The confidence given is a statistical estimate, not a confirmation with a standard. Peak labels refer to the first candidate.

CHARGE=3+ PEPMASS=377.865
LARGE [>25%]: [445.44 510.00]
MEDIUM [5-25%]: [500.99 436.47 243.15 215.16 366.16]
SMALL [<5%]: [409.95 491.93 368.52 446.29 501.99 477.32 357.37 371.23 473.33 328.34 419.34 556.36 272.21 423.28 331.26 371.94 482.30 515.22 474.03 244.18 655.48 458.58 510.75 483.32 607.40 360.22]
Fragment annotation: {"y6^2": 328.34, "y7^2 +Y": 409.95, "y8^2 +A": 445.44, "y9^2 +E": 510.00, "b2 +IE": 243.15, "b4 +AY": 477.32, "b6^2 +VH": 357.37, "y9-H2O^2": 500.99, "a2": 215.16, "b8^2 or y8-H2O^2": 436.47}
What it could be:
1. IEAYVHTGNK [very high]
Share of listed intensity explained: 84% | Backbone bonds with an ion: 5 of 9 | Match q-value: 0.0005 | Observed mass: 1130.573 Da | Stretches of unproven order: V5-H6, T7-K10

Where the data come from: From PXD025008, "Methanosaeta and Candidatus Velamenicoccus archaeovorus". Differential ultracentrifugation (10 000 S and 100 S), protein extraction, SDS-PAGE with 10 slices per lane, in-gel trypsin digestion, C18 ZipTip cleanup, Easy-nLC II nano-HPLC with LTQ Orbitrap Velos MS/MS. Sample details: run type: fraction series; organism: Methanosaeta and Candidatus Velamenicoccus archaeovorus (enrichment culture); material: cells; medium: methanogenic medium with limonene as carbon source; fraction: gel slice 10. Protein cleavage by trypsin. Measured on LTQ Orbitrap Velos (CID). Fragment m/z values are accurate only to about 0.5.